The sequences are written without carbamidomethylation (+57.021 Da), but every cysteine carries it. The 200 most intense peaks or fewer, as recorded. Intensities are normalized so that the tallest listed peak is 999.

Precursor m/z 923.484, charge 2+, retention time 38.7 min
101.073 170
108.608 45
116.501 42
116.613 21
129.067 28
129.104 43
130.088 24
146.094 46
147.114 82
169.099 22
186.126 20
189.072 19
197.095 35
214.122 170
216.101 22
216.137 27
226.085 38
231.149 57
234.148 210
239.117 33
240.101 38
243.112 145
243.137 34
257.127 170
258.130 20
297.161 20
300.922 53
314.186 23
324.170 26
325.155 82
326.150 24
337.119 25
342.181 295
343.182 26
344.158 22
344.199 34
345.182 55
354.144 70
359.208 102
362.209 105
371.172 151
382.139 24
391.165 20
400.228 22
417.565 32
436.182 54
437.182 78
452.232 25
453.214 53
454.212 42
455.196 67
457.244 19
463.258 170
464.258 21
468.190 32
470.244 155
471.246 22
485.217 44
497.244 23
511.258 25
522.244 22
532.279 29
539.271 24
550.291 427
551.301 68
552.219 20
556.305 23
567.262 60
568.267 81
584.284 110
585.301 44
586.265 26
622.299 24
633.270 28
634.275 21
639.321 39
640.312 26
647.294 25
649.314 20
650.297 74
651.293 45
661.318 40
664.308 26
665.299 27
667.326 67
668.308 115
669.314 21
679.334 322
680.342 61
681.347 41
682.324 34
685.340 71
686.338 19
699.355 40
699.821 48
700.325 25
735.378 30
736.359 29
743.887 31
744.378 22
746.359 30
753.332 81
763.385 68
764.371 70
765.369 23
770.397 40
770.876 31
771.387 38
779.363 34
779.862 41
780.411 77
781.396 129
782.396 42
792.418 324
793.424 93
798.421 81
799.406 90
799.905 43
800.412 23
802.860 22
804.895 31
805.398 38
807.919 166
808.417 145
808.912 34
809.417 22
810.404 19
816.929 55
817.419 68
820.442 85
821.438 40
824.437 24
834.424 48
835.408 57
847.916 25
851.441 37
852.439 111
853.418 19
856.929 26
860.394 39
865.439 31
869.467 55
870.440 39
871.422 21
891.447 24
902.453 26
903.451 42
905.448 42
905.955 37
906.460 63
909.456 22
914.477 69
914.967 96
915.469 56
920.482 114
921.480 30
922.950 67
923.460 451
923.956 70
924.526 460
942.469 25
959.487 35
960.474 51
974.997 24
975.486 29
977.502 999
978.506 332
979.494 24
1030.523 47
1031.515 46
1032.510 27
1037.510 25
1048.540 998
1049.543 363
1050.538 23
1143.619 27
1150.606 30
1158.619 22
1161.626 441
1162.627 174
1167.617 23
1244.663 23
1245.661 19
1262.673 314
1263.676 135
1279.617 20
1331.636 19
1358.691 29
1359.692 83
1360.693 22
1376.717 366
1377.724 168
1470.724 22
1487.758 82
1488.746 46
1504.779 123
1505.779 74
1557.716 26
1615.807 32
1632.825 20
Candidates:
* VNQQNTLAGQLESTQSK (0.99)
Modified residues: none; Intensity explained: 70%; Measured neutral mass: 1844.953 Da; Order taken from the database: V1-N2
Ion assignments:
| m/z | ion |
|---|---|
| 147.114 | y1 |
| 234.148 | y2 |
| 362.209 | y3 |
| 463.258 | y4 |
| 550.291 | y5 |
| 679.334 | y6 |
| 792.418 | y7 |
| 920.482 | y8 |
| 977.502 | y9 |
| 1048.540 | y10 |
| 1161.626 | y11 |
| 1262.673 | y12 |
| 1376.717 | y13 |
| 1504.779 | y14 |
| 1632.825 | y15 |
| 816.929 | y15++ |
| 214.122 | b2 |
| 342.181 | b3 |
| 470.244 | b4 |
| 584.284 | b5 |
| 685.340 | b6 |
| 798.421 | b7 |
| 869.467 | b8 |
| 1167.617 | b11 |
| 129.104 | y1-H2O |
| 130.088 | y1-NH3 |
| 216.137 | y2-H2O |
| 344.199 | y3-H2O |
| 345.182 | y3-NH3 |
| 532.279 | y5-H2O |
| 661.318 | y6-H2O |
| 903.451 | y8-NH3 |
| 959.487 | y9-H2O |
| 960.474 | y9-NH3 |
| 1030.523 | y10-H2O |
| 1143.619 | y11-H2O |
| 1244.663 | y12-H2O |
| 1359.692 | y13-NH3 |
| 1487.758 | y14-NH3 |
| 743.887 | y14-H2O++ |
| 744.378 | y14-NH3++ |
| 1615.807 | y15-NH3 |
| 807.919 | y15-H2O++ |
| 865.439 | y16-NH3++ |
| 197.095 | b2-NH3 |
| 324.170 | b3-H2O |
| 325.155 | b3-NH3 |
| 452.232 | b4-H2O |
| 453.214 | b4-NH3 |
| 567.262 | b5-NH3 |
| 667.326 | b6-H2O |
| 668.308 | b6-NH3 |
| 780.411 | b7-H2O |
| 781.396 | b7-NH3 |
| 851.441 | b8-H2O |
| 852.439 | b8-NH3 |
| 909.456 | b9-NH3 |
| 1037.510 | b10-NH3 |
| 1150.606 | b11-NH3 |
| 186.126 | a2 |
| 314.186 | a3 |
| 914.477 | p-H2O++ |
| 914.967 | p-NH3++ |
| 129.067 | int AG |
| 216.101 | int NT |
| 243.112 | int NQ |
| 243.137 | int LE |
| 257.127 | int QQ |
| 326.150 | int QNT-H2O |
| 344.158 | int QNT |
| 371.172 | int NQQ |
| 457.244 | int QNTL |
| 485.217 | int NQQN |
| 101.073 | imm. Q |
| 258.130 | int QQ 13C |
| 343.182 | b3 13C |
| 464.258 | y4 13C |
| 471.246 | b4 13C |
| 669.314 | b6-NH3 13C |
| 680.342 | y6 13C |
| 681.347 | y6 13C2 |
| 686.338 | b6 13C |
| 782.396 | b7-NH3 13C |
| 793.424 | y7 13C |
| 808.417 | y15-H2O++ 13C |
| 808.912 | y15-H2O++ 13C2 |
| 809.417 | y15-H2O++ 13C3 |
| 915.469 | p-NH3++ 13C |
| 921.480 | y8 13C |
| 978.506 | y9 13C |
| 1049.543 | y10 13C |
| 1050.538 | y10 13C2 |
| 1162.627 | y11 13C |
| 1245.661 | y12-H2O 13C |
| 1263.676 | y12 13C |
| 1360.693 | y13-NH3 13C |
| 1377.724 | y13 13C |
| 1505.779 | y14 13C |

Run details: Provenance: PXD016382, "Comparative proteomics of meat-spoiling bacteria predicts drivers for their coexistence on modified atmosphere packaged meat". Recorded for this sample: material: bacterial cells; medium: meat simulation medium; time: exponential growth phase. Enzymatic digestion was performed using trypsin. MS instrument: Q Exactive HF-X | fragmentation: HCD.